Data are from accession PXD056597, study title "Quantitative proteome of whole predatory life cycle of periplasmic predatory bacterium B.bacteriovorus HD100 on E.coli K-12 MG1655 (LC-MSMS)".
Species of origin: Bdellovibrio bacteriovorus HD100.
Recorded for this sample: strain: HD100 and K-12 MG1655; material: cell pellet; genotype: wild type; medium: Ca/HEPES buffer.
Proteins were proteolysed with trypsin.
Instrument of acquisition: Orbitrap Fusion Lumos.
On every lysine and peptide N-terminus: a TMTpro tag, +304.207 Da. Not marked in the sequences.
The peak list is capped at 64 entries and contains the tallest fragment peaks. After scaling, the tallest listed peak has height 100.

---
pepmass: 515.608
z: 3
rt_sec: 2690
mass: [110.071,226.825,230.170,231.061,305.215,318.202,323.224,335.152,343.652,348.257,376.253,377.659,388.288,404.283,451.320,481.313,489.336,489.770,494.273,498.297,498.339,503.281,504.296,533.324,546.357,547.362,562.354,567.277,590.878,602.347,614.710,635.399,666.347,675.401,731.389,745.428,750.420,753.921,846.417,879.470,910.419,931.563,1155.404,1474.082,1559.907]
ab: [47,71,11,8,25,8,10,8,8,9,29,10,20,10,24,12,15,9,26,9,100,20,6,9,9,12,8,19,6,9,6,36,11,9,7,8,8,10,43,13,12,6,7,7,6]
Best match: M[+15.9949]DVEDHPLIR
How sure: strong
PTMs: oxidation on M1
Monoisotopic mass: 1543.7989 Da
Matched intensity: 54%
Protein's organism: Bdellovibrio bacteriovorus
Neutral mass: 1543.802 Da
Peaks accounted for:
110.07  immonium H
305.22  whole tag
318.20  y5++
481.31  y4-NH3
489.77  y8++
494.27  p-CH4SO+++
498.34  y4
503.28  b2-CH4SO
567.28  b2
602.35  b3-CH4SO
635.40  y5
666.35  b3
731.39  b4-CH4SO
750.42  y6
846.42  b5-CH4SO
879.47  y7
910.42  b5